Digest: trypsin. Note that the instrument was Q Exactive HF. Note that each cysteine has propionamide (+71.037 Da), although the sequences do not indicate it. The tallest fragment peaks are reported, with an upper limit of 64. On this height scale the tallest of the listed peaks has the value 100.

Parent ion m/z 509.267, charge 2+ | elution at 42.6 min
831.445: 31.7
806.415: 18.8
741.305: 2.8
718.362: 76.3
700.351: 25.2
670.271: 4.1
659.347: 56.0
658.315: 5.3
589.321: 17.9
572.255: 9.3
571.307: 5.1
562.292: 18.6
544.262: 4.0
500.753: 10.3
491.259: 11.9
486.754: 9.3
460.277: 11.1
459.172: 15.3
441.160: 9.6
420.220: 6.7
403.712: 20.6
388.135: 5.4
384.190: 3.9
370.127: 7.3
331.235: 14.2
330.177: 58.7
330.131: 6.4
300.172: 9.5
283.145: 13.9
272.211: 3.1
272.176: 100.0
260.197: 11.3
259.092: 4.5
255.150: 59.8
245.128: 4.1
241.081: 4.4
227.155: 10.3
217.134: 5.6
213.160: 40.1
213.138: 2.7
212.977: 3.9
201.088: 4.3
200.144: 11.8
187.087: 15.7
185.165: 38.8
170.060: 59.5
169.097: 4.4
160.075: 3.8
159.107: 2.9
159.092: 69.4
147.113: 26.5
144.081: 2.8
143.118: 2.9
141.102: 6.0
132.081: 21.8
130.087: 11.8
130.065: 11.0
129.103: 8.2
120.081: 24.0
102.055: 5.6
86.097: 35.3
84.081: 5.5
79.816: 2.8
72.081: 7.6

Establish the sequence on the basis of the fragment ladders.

Precursor (2+) at m/z 509.267: neutral mass 1016.519 Da.

y ladder as read from the C-terminus, with water plus a proton (19.018) as the base:
y1 147.113: +128.095 = K
y2 260.197: +113.084 = L/I
y3 331.235: +71.038 = A
y4 460.277: +129.042 = E
y5 589.321: +129.044 = E
y6 718.362: +129.041 = E
y7 831.445: +113.083 = L/I
Step from the last y ion to MH+: 186.08 = W

matched_peptide = WIEEEAIK; calculated_mass = 1016.518 Da. The mass differences alone cannot distinguish L from I.

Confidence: 99%
Peaks accounted for: 84.081 = Imm-K-17, 86.097 = Imm-L/I, 102.055 = Imm-E, 129.103 = y1-18, 130.087 = y1-17, 147.113 = y1, 159.092 = Imm-W, 201.088 = internal EA, 241.081 = internal EE-18, 259.092 = internal EE, 260.197 = y2, 272.176 = a2, 300.172 = b2, 330.131 = internal EEA, 331.235 = y3, 370.127 = internal EEE-18, 388.135 = internal EEE, 459.172 = internal EEEA, 460.277 = y4, 500.753 = p-17(2+), 571.307 = y5-18, 589.321 = y5, 700.351 = y6-18, 718.362 = y6, 831.445 = y7
Likely interfering peptide: LVFPAATSGR, 2+, precursor 509.79. Ions: 213.160 = b2, 420.220 = y4, 491.259 = y5, 562.292 = y6, 659.347 = y7, 806.415 = y8